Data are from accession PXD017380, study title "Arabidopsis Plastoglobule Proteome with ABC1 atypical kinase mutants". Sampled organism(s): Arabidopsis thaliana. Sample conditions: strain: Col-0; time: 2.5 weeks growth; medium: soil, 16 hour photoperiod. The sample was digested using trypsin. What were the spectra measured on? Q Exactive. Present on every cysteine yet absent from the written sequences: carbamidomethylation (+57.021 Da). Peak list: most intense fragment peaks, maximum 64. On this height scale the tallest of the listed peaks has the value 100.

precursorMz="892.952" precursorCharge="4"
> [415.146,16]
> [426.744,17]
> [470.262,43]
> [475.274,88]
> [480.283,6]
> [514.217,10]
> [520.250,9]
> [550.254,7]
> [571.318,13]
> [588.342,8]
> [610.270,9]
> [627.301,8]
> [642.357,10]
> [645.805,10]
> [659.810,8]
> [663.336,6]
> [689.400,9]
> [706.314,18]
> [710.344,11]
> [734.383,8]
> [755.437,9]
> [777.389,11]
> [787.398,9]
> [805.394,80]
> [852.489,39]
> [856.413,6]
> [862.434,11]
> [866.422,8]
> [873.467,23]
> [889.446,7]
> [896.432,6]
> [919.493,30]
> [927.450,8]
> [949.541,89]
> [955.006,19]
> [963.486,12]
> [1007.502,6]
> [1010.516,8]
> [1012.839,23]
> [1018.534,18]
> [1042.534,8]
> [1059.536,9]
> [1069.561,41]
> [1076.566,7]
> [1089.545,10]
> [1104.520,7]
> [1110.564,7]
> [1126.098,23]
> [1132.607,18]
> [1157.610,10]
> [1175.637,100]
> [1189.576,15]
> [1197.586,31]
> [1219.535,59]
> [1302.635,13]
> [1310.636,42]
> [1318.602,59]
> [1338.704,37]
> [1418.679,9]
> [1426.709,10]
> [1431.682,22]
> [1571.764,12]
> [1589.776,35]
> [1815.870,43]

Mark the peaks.
ion	m/z
y4	470.262
y5	571.318
y6	642.357
y7	755.437
y8	852.489
y8^2+	426.744
y9	949.541
y9^2+	475.274
y11	1175.637
y12	1338.704
y16^2+	919.493
y17^2+	955.006
y19^2+	1069.561
y20^2+	1126.098
b4	520.250
b6	805.394
b9	1104.520
b10	1219.535
b10^2+	610.270
b11	1318.602
b11^2+	659.810
b12	1431.682
b15^2+	866.422
b20^2+	1197.586
b22^2+	1310.636
y18-17^2+	1010.516
b28-18^2+	1589.776
internal-PDSD	415.146
internal-PPLAT	480.283
internal-PDSDV	514.217
internal-EEKY	550.254
internal-PDSDVI	627.301

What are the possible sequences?
FDEKWVPDSDVITQALEEKYPEPPLATPPEK [0.99]

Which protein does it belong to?
Glutathione S-transferase DHAR3, chloroplastic (DHAR3, Q8LE52), residues 111 to 141; number of other genes with the same peptide: 1.

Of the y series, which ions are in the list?
y4, y5, y6, y7, y8, y9, y11, y12, y16, y17, y19 and y20.

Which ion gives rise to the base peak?
Peak at m/z 1175.637, assigned y11: the last 11 residues (PEPPLATPPEK), charge 1+.

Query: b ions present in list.
b4, b6, b9, b10, b11, b12, b15, b20 and b22.